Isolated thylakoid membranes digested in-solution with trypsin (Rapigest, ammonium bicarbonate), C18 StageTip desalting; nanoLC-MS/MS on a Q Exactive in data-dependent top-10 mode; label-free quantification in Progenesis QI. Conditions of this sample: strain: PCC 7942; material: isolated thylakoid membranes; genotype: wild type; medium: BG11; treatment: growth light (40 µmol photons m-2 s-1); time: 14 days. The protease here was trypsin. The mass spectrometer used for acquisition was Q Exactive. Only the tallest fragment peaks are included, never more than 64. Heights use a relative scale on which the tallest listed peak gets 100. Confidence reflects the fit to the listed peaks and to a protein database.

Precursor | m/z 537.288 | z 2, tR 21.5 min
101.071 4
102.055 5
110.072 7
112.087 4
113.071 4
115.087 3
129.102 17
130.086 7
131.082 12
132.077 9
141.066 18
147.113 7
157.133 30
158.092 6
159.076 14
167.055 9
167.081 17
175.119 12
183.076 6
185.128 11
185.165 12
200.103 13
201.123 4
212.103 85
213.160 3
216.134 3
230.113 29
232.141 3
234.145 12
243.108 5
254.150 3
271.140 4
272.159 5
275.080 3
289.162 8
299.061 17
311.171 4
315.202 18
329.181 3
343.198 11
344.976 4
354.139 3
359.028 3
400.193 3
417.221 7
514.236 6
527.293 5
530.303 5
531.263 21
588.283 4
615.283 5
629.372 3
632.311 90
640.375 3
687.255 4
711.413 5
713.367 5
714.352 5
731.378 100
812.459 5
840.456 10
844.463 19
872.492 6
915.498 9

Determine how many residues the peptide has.
The peptide has 11 residues.

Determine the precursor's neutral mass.
1072.561 Da, obtained as 2 × (m/z − 1.00728).

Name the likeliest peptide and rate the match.
ASAIVTNQGGR - 99%

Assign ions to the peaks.
101.07 is Imm-Q | 112.09 is Imm-R-NH3 | 131.08 is a2+ | 141.07 is b2-H2O+ | 157.13 is internal AI-CO | 158.09 is y1-NH3+ | 159.08 is b2+ | 175.12 is y1+ | 185.13 is internal AI | 185.17 is internal IV-CO | 201.12 is internal VT | 212.10 is b3-H2O+ | 213.16 is internal IV | 230.11 is b3+ | 232.14 is y2+ | 243.11 is internal NQ | 254.15 is internal SAI-H2O | 272.16 is internal SAI | 289.16 is y3+ | 315.20 is a4+ | 343.20 is b4+ | 400.19 is y4-NH3+ | 417.22 is y4+ | 514.24 is y5-NH3+ | 531.26 is y5+ | 615.28 is y6-NH3+ | 632.31 is y6+ | 713.37 is y7-H2O+ | 714.35 is y7-NH3+ | 731.38 is y7+ | 844.46 is y8+ | 915.50 is y9+
Another precursor seems to contribute: AQAATVVQQR, 2+, precursor 536.30. Ions: 200.10 is b2+ | 271.14 is b3+ | 530.30 is y4+ | 629.37 is y5+ | 872.49 is y8+